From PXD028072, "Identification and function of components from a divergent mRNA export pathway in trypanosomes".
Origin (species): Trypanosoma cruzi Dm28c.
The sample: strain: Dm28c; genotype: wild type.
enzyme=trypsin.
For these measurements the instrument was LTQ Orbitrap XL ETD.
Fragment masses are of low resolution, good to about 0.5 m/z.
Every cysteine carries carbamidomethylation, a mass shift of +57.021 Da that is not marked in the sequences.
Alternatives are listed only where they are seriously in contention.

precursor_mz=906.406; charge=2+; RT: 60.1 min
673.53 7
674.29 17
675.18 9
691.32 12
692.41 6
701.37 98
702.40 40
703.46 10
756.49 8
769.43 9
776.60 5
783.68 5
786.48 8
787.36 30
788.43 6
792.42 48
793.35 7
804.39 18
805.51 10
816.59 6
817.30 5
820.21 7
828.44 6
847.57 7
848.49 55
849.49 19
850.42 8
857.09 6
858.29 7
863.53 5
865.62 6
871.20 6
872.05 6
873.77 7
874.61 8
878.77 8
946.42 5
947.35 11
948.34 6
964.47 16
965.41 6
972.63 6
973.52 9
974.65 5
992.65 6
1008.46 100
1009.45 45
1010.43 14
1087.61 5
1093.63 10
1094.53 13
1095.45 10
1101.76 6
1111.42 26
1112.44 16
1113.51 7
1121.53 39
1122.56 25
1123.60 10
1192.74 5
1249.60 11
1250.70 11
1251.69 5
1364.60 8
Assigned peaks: y6 at 701.37; y7 at 848.49; y8 at 1008.46; y9 at 1121.53; y10 at 1192.74; y11 at 1249.60; y12 at 1364.60; y13^2 at 756.49; b7 at 691.32; b8 at 804.39; b9 at 964.47; b10 at 1111.42; b7-NH3 at 674.29; b8-NH3 at 787.36; b9-H2O at 946.42; b9-NH3 at 947.35; b7-NH3 M+1 at 675.18; b7 M+1 at 692.41; y6 M+1 at 702.40; b8-NH3 M+1 at 788.43; b8 M+1 at 805.51; y7 M+1 at 849.49; b9-NH3 M+1 at 948.34; b9 M+1 at 965.41; y8 M+1 at 1009.45; b10 M+1 at 1112.44; y9 M+1 at 1122.56; y11 M+1 at 1250.70
Leading candidate: DANFDGAICFPSDNIR
Conf.: high, 99%
PTMs: only the fixed ones
Explained intensity: 68%
Bonds covered: 8 of 15
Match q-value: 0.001
Taxon: Trypanosoma cruzi
Stretches of unproven order: D1-N3, P11-R16